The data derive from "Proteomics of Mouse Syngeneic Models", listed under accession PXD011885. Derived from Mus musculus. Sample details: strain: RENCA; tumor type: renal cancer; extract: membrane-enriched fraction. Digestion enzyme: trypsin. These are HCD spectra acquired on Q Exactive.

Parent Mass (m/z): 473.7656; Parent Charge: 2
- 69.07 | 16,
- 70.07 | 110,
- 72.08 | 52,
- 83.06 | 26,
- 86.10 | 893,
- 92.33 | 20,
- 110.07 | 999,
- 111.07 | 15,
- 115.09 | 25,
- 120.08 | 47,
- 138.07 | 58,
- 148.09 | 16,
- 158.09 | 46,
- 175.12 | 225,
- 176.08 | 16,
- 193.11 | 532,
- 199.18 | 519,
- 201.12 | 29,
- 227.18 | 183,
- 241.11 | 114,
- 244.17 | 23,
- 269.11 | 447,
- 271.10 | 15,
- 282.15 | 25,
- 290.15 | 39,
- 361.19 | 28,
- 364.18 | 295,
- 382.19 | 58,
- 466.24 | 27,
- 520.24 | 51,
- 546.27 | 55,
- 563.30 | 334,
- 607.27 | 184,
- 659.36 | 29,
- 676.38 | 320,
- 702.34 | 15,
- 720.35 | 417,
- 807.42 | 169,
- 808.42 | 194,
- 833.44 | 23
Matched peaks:
y1+	175.12
y2+	290.15
y4+	520.24
y5+	607.27
y6+	720.35
y7+	833.44
b2+	227.18
y1-NH3+	158.09
y6-H2O+	702.34
a2+	199.18
imm L/I	86.10
First choice: IILSTEDR
How sure: 99%
Alternatives: none found
Modifications: none; Formula: C40H71N11O15; Monoisotopic mass: 945.5131 Da; Error: +3.7 ppm; Intensity explained: 39%; Backbone bonds with an ion: 6 of 7; Taxon: Mus musculus; Observed mass: 945.517 Da; Residues the ladder does not order: T5-E6
Apparently also in the isolation window: HMLPSGFR (2+, m/z 472.74): b2+ 269.11, b3+ 382.19, y4+ 466.24, y5+ 563.30, y6+ 676.38, y7+ 807.42